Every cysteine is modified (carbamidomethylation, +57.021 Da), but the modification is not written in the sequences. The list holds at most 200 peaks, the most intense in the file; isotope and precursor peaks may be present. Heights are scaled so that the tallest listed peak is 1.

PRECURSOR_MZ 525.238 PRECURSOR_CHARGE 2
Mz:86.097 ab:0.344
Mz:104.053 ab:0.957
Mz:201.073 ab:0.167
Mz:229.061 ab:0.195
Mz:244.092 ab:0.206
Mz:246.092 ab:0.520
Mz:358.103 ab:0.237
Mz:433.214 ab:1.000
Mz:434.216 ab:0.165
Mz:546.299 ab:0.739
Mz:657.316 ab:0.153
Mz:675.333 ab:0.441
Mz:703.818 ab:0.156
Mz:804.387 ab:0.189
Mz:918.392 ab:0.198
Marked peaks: 433.214 (y4) | 546.299 (y5 +L) | 675.333 (y6 +E) | 804.387 (y7 +E) | 246.092 (b2 +MN) | 229.061 (b2-NH3) | 358.103 (b3-NH3) | 244.092 (internal-NE) | 86.097 (immonium L/I) | 104.053 (immonium M) | 434.216 (y4 iso1)
Peptide call: MNEELGSNR (near certain, 99%)
Elemental formula: C40H68N14O17S | Theoretical neutral mass: 1048.4608 Da | Intensity explained: 88% | From protein: Peptidase T (pepT, Q04KS5) | Location: 304-312 | Organism: Streptococcus pneumoniae | Residues whose order the peaks leave open: M1-N2, G6-R9

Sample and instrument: The study covers Streptococcus pneumoniae TIGR4 and Streptococcus pneumoniae D39. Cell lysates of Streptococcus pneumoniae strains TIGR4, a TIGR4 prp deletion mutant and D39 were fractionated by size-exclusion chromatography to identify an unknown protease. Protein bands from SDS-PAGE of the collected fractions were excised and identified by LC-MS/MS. Recorded for this sample: strain: D39; genotype: wild type; material: cell lysate; extract: size-exclusion fractions 4-5, >10 kDa, SDS-PAGE band. Protein cleavage by trypsin. The measurements were made on Q Exactive HF.